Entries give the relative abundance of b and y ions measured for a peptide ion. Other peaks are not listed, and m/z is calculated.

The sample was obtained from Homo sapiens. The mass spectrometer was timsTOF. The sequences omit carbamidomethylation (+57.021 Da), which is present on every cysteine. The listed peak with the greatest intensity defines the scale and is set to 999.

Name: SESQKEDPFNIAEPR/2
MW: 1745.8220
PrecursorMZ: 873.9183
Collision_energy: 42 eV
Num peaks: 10
432.173 784 b4
472.251 347 y4
560.267 182 b5
585.336 471 y5
689.310 99 b6
804.337 999 b7
943.500 297 y8
1058.526 578 y9
1162.501 355 b10
1187.569 793 y10

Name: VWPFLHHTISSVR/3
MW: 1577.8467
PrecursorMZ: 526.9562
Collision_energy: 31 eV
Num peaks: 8
286.155 954 b2
361.219 790 y3
566.309 924 b9^2
647.357 999 y11^2
662.383 611 y6
780.419 954 b6
799.442 924 y7
936.501 552 y8

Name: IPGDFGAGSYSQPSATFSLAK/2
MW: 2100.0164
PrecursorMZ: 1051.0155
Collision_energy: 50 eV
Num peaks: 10
418.266 799 y4
530.261 559 b5
565.334 639 y5
658.320 639 b7
666.382 693 y6
737.419 746 y7
921.504 999 y9
965.436 626 b10
1180.527 266 b12
1299.658 160 y12

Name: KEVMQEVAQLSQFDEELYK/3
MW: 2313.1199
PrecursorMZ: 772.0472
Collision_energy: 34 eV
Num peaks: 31
310.176 367 y2
357.213 440 b3
422.715 889 b7^2
423.260 280 y3
458.234 348 b8^2
488.254 156 b4
522.263 999 b9^2
536.253 394 y8^2
552.303 170 y4
578.805 371 b10^2
579.769 390 y9^2
616.312 229 b5
622.321 568 b11^2
681.345 275 y5
686.350 202 b12^2
700.341 55 y11^2
735.859 330 y12^2
745.355 564 b6
759.885 270 b13^2
796.372 422 y6
844.423 417 b7
915.460 431 b8
943.441 687 y7
946.441 289 b16^2
1043.519 738 b9
1071.499 412 y8
1156.603 215 b10
1158.531 408 y9
1243.635 96 b11
1271.615 371 y10
1399.674 156 y11

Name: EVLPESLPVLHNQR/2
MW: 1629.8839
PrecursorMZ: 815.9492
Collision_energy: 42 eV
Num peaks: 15
342.202 712 b3
417.220 643 y3
439.255 547 b4
554.279 599 y4
568.298 556 b5
655.330 460 b6
667.363 513 y5
766.432 999 y6
768.414 495 b7
863.485 678 y7
865.467 530 b8
976.569 452 y8
1192.643 182 y10
1289.696 174 y11
1402.780 243 y12

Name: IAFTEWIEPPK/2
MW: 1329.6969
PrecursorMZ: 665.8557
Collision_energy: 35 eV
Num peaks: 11
185.128 728 b2
332.197 426 b3
341.218 999 y3
433.245 426 b4
470.261 294 y4
562.287 472 b5
583.345 759 y5
769.424 542 y6
898.467 426 y7
999.515 658 y8
1146.583 596 y9

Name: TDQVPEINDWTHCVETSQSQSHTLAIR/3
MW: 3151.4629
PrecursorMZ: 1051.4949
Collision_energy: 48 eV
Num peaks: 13
345.140 999 b3
359.240 241 y3
444.209 210 b4
463.264 476 y8^2
729.371 261 y13^2
783.388 333 b7
925.521 348 y8
927.450 415 y16^2
1012.553 128 y9
1128.527 343 y19^2
1185.548 481 y20^2
1227.644 154 y11
1355.138 466 y23^2

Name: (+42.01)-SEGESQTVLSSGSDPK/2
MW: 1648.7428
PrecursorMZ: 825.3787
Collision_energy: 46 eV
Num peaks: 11
259.092 555 b2
316.114 504 b3
503.246 666 y5
532.189 545 b5
590.278 353 y6
677.310 596 y7
761.295 686 b7
790.394 999 y8
889.463 242 y9
990.510 434 y10
1205.601 676 y12

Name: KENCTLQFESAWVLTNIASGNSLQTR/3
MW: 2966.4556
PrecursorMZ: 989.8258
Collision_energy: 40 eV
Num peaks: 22
372.188 415 b3
404.225 578 y3
517.309 619 y4
523.783 537 y10^2
604.341 61 y5
654.798 571 b11^2
687.870 612 y13^2
737.405 564 y14^2
746.350 238 b6
747.838 435 b12^2
775.406 367 y7
830.444 408 y15^2
853.914 238 b14^2
862.438 632 y8
933.475 537 y9
1018.001 999 b17^2
1046.559 421 y10
1047.534 353 y19^2
1150.520 367 b9
1160.602 380 y11
1261.650 428 y12
1374.734 333 y13

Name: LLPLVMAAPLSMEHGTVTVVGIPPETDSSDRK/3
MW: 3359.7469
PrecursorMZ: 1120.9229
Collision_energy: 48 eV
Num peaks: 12
437.312 171 b4
566.267 999 y10^2
651.320 468 y12^2
667.421 417 b6
738.458 373 b7
809.495 424 b8
998.011 474 y19^2
1059.078 436 b21^2
1062.532 664 y20^2
1131.528 278 y10
1276.637 411 y24^2
1347.674 215 y26^2

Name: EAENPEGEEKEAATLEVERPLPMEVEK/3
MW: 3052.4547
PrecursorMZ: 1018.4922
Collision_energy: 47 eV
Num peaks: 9
444.173 370 b4
635.307 294 y5
670.268 657 b6
728.379 397 y12^2
784.921 424 y13^2
971.004 999 y17^2
1305.652 410 y23^2
1362.673 500 y24^2
1427.195 493 y25^2

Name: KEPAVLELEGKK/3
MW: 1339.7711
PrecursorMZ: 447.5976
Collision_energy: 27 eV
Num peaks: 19
258.145 262 b2
275.208 281 y2
287.682 230 y5^2
332.229 514 y3
355.198 121 b3
384.219 345 b7^2
408.745 29 y7^2
426.235 399 b4
461.272 603 y4
525.303 530 b5
542.324 345 y10^2
574.356 689 y5
597.840 284 b11^2
638.387 501 b6
703.398 999 y6
767.430 140 b7
816.483 271 y7
915.551 153 y8
986.588 179 y9

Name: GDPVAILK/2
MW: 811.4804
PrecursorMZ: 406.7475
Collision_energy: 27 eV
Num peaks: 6
260.197 999 y2
373.281 999 y3
444.318 536 y4
543.386 608 y5
553.298 956 b6
640.439 637 y6